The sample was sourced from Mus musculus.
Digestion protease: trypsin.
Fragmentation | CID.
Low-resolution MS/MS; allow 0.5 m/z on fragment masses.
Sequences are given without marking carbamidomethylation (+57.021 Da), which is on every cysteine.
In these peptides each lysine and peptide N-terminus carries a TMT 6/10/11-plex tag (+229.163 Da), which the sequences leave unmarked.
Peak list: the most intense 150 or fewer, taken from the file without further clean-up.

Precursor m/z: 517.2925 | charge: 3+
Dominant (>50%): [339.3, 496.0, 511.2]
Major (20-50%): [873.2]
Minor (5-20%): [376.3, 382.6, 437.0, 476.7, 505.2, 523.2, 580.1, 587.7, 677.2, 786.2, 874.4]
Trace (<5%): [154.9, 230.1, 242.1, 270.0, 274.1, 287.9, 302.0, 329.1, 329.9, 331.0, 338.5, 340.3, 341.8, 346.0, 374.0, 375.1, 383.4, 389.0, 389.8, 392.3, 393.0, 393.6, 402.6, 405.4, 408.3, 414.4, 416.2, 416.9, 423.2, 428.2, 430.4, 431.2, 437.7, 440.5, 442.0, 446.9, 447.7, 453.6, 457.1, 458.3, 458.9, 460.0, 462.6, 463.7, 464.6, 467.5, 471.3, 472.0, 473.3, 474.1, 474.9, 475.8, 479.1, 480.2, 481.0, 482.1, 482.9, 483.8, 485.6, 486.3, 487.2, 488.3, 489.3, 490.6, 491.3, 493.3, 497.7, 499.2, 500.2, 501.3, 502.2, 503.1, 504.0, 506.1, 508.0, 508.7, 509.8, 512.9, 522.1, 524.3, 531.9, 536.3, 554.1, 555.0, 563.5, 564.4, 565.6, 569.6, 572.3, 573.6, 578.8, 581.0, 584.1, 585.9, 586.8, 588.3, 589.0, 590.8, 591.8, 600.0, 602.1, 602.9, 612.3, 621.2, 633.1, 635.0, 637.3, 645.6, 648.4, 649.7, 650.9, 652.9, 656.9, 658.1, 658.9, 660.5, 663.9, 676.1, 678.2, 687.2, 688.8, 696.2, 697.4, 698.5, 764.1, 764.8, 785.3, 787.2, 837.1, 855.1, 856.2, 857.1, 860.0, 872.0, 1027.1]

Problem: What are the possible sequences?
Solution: VQEAESPGFK - 99%

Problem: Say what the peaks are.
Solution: y4²⁺ (339.3); y1 (376.3); y5²⁺ (382.6); b5²⁺ (393.6); b6-H2O²⁺ (428.2); b6²⁺ (437.0); b7-H2O²⁺ (476.7); b8-H2O²⁺ or y2-H2O (505.2); p-H2O³⁺ (511.2); y2 (523.2); y2 isotope (524.3); y3 (580.1); y3 isotope (581.0); b9²⁺ (587.7); y4 (677.2); y4 isotope (678.2); b5 (786.2); b5 isotope (787.2); b6-H2O (855.1); b6-H2O isotope (856.2); b6 (873.2)

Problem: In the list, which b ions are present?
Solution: b5, b6 and b9.

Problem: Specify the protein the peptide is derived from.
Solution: Sodium-dependent phosphate transporter 2 (Slc20a2, Q80UP8), residues 263 to 272.

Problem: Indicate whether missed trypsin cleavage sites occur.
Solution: None were missed.